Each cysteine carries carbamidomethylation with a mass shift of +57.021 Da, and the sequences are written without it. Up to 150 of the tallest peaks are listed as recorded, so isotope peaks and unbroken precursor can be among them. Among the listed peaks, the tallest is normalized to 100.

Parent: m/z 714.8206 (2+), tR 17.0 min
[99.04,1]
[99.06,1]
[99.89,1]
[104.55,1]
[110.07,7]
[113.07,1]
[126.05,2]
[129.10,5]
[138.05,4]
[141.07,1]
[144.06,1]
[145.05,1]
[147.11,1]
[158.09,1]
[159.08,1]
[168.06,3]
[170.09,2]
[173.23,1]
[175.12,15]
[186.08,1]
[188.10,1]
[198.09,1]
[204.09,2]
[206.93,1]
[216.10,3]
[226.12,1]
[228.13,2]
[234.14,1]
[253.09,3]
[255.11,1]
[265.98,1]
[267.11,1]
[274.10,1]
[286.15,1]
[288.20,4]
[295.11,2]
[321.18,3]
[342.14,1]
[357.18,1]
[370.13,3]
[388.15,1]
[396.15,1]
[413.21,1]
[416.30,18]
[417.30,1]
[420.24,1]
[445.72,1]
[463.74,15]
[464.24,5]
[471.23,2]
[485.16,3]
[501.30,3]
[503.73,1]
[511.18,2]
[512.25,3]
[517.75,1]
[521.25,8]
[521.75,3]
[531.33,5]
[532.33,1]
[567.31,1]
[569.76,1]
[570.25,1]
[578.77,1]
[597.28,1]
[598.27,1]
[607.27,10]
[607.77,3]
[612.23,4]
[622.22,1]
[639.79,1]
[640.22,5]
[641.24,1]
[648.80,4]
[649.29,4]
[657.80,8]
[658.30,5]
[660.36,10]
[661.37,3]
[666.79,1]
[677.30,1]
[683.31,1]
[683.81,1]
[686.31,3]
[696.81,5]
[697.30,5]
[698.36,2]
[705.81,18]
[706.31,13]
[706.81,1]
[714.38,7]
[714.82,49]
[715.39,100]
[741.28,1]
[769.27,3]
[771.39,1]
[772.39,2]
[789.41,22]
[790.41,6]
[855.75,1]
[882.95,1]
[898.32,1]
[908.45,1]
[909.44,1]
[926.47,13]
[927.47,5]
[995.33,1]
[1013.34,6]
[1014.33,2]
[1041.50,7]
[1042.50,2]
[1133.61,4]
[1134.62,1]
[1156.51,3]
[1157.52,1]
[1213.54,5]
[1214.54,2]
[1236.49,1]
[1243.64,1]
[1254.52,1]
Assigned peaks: 175.12 -> y1, 288.20 -> y2, 416.30 -> y3, 531.33 -> y4, 660.36 -> y5, 789.41 -> y6, 926.47 -> y7, 463.74 -> y7++, 1041.50 -> y8, 521.25 -> y8++, 1156.51 -> y9, 578.77 -> y9++, 1213.54 -> y10, 607.27 -> y10++, 657.80 -> y11++, 686.31 -> y12++, 216.10 -> b3, 388.15 -> b5, 769.27 -> b8, 898.32 -> b9, 1013.34 -> b10, 1254.52 -> b12, 158.09 -> y1-NH3, 771.39 -> y6-H2O, 908.45 -> y7-H2O, 909.44 -> y7-NH3, 512.25 -> y8-H2O++, 569.76 -> y9-H2O++, 570.25 -> y9-NH3++, 598.27 -> y10-H2O++, 648.80 -> y11-H2O++, 649.29 -> y11-NH3++, 677.30 -> y12-H2O++, 198.09 -> b3-H2O, 255.11 -> b4-H2O, 370.13 -> b5-H2O, 485.16 -> b6-H2O, 622.22 -> b7-H2O, 995.33 -> b10-H2O, 188.10 -> a3, 741.28 -> a8, 705.81 -> precursor-H2O++, 714.82 -> precursor++, 141.07 -> int GT-H2O, 159.08 -> int GT, 253.09 -> int DH, 267.11 -> int HE, 274.10 -> int TGD, 396.15 -> int HEE, 511.18 -> int DHEE, 110.07 -> imm(H), 417.30 -> y3 M+1, 464.24 -> y7++ M+1, 521.75 -> y8++ M+1, 532.33 -> y4 M+1, 607.77 -> y10++ M+1, 658.30 -> y11++ M+1, 661.37 -> y5 M+1, 706.31 -> precursor-H2O++ M+1, 706.81 -> precursor-H2O++ M+2, 790.41 -> y6 M+1, 927.47 -> y7 M+1, 1042.50 -> y8 M+1, 1157.52 -> y9 M+1, 1214.54 -> y10 M+1
Matches:
1. GGTGDDHEEDKLR, 99%
PTMs: none | Theoretical neutral mass: 1427.6277 Da | Share of listed intensity explained: 63% | Bond coverage: 12 of 12 | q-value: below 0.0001 | From protein: Guanine nucleotide-binding protein G(s) subunit alpha (MEDL_2526, A0A8S3PWI3)

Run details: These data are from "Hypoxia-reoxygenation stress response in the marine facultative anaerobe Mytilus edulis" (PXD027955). Sampled organism(s): Mytilus edulis. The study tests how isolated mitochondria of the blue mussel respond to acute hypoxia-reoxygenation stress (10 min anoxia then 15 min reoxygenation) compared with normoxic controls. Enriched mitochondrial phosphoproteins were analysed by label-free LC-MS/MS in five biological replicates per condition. The sample: material: digestive gland mitochondria; extract: phosphoprotein enrichment; treatment: hypoxia-reoxygenation (10 min anoxia, 15 min reoxygenation). The enzyme used for digestion was trypsin. Instrument = Q Exactive.